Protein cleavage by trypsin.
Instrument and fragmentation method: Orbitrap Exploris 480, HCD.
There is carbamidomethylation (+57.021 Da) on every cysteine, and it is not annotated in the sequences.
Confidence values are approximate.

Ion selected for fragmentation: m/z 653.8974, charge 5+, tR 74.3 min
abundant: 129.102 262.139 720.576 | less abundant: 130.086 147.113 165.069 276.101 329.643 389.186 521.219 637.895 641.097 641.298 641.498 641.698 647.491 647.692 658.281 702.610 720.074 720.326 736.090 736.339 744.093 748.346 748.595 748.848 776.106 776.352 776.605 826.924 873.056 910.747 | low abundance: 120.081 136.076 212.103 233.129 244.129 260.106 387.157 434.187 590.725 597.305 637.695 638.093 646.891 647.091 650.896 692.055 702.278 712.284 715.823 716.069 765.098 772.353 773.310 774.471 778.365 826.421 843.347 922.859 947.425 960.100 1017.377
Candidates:
  M(ox)QILVERFKPYCNFDKYDEDHSGDDK (almost certain, 99%)
Mass error: +0.4 ppm
Intensity explained: 45%
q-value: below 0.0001
Precursor neutral mass: 3264.451 Da
Fragment matches: F immonium = 120.081; y1-H2O+ = 129.102; y1-NH3+ = 130.086; Y immonium = 136.076; y1+ = 147.113; b2-CH4SO+ = 212.103; y2-H2O+ = 244.129; y2+ = 262.139; b2+ = 276.101; y6++ = 329.643; y7++ = 387.157; b3+ = 389.186; y4+ = 434.187; y5+ = 521.219; y10++ = 590.725; parent-CH4SO^5 = 641.097; parent-CH4SO^5 13C = 641.298; parent-CH4SO^5 13C2 = 641.498; parent-CH4SO^5 13C3 = 641.698; y6+ = 658.281; y17+++ = 702.278; y17+++ 13C = 702.610; y12++ = 712.284; y7+ = 773.310; y15++ = 922.859; y9+ = 1017.377